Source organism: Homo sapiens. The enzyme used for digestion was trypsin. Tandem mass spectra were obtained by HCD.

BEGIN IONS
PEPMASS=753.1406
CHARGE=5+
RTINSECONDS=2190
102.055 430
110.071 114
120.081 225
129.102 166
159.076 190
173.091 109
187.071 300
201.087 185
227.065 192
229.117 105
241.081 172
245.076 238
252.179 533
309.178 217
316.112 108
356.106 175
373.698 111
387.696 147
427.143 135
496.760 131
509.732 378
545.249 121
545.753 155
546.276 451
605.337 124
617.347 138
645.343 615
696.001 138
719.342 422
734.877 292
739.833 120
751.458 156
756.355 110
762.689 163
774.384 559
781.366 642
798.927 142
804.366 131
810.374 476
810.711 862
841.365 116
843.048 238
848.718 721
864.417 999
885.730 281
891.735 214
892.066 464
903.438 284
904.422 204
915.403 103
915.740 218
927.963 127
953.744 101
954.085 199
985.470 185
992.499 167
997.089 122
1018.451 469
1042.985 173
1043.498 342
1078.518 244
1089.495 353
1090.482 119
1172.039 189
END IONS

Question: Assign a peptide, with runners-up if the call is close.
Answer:
* FRNQVEEDAEDSGEADDEEKPEIHKPGQNSFSK, probability 99%

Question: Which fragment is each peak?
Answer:
- 864.42: y8
- 810.71: y22^3 iso1
- 848.72: y23^3
- 781.37: y21^3
- 645.34: b5
- 774.38: b6
- 810.37: y22^3
- 1018.45: b8
- 892.07: y24^3 iso1
- 546.28: b4
- 102.06: imm(E)
- 719.34: y19^3
- 509.73: b8^2
- 1089.50: b9
- 187.07: internal-DA
- 734.88: y13^2
- 903.44: b7
- 1078.52: y19^2
- 245.08: internal-ED
- 120.08: imm(F)
- 915.74: y25^3 iso1
- 891.74: y24^3
- 954.09: y26^3 iso1
- 227.07: internal-ED-H2O
- 159.08: internal-DA-CO
- 201.09: internal-AE
- 985.47: y17^2
- 1042.99: y18^2
- 992.50: y9
- 129.10: y1-H2O
- 545.75: b9^2 iso1
- 387.70: b6^2
- 798.93: y14^2
- 617.35: a5
- 496.76: y9^2
- 927.96: y16^2
- 605.34: internal-PEIHK
- 545.25: b9^2
- 110.07: imm(H)
- 173.09: internal-AE-CO
- 316.11: internal-EDA
- 229.12: internal-VE
- 915.40: y25^3
- 953.74: y26^3

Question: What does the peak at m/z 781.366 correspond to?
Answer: m/z: 781.366 | Ion: y21^3 | Description: the last 21 residues (GEADDEEKPEIHKPGQNSFSK), charge 3+

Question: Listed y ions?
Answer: y8, y9, y13, y14, y16, y17, y18, y19, y21, y22, y23, y24, y25 and y26.